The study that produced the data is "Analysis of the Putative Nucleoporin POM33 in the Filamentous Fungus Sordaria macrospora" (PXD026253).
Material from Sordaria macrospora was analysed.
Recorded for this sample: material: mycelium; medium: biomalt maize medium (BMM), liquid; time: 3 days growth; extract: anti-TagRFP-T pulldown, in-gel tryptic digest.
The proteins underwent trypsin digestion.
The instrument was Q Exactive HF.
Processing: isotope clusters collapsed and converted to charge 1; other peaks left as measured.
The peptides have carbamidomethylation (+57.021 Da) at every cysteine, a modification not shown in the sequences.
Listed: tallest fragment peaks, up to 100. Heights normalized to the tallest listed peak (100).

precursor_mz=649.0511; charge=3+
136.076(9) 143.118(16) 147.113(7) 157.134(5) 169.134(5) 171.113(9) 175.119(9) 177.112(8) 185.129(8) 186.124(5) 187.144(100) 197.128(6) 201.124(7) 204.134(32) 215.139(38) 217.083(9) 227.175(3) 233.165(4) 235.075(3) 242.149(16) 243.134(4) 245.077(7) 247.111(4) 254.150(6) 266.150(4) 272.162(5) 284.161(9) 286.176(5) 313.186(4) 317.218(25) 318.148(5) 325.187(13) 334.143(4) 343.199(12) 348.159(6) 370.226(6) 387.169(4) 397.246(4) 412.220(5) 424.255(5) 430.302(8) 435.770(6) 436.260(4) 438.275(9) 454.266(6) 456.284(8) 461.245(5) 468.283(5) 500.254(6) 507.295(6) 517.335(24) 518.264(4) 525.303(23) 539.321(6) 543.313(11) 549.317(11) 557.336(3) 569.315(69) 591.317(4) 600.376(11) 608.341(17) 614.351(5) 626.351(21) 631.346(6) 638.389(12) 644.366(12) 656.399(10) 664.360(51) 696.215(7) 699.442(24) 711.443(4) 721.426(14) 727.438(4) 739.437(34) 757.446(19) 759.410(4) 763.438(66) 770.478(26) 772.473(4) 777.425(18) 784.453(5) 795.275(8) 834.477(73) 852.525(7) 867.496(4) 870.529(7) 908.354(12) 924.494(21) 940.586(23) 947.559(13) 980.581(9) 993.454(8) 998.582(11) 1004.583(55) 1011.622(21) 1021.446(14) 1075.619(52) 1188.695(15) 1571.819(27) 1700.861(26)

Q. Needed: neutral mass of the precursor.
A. It is 1944.131 Da, since (m/z − 1.00728) × 3 gives that value.

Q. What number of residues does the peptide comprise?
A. 20 residues in total.

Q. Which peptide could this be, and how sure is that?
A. TLAGLTSLIAGLAVM[Oxidation]SLLGK, confident, 99%

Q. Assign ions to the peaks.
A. 143.118 = GL-CO internal, 147.113 = y1, 157.134 = LA-CO internal, 171.113 = GL internal, 185.129 = LA internal, 186.124 = y2-H2O, 187.144 = a2, 197.128 = b2-H2O, 201.124 = SL internal, 204.134 = y2, 215.139 = b2, 227.175 = LI internal, 235.075 = M[Oxidation]S internal, 242.149 = LAG internal, 247.111 = VM[Oxidation] internal, 254.150 = GLT-H2O internal, 272.162 = GLT internal, 286.176 = b3, 313.186 = AGLA internal, 317.218 = y3, 318.148 = AVM[Oxidation] internal, 325.187 = b4-H2O, 334.143 = VM[Oxidation]S internal, 343.199 = b4, 348.159 = M[Oxidation]SL internal, 430.302 = y4, 438.275 = b5-H2O, 456.284 = b5, 461.245 = M[Oxidation]SLL internal, 517.335 = y5, 539.321 = b6-H2O, 600.376 = y6-CH4SO, 626.351 = b7-H2O, 644.366 = b7, 699.442 = y7-CH4SO, 739.437 = b8-H2O, 757.446 = b8, 763.438 = y7, 770.478 = y8-CH4SO, 834.477 = y8, 852.525 = b9-H2O, 870.529 = b9, 940.586 = y10-CH4SO, 947.559 = y9, 980.581 = b11-H2O, 998.582 = b11, 1004.583 = y10, 1011.622 = y11-CH4SO, 1075.619 = y11, 1188.695 = y12

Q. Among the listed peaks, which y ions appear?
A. y1, y2, y3, y4, y5, y7, y8, y9, y10, y11 and y12.

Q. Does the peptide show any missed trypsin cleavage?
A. The peptide contains none.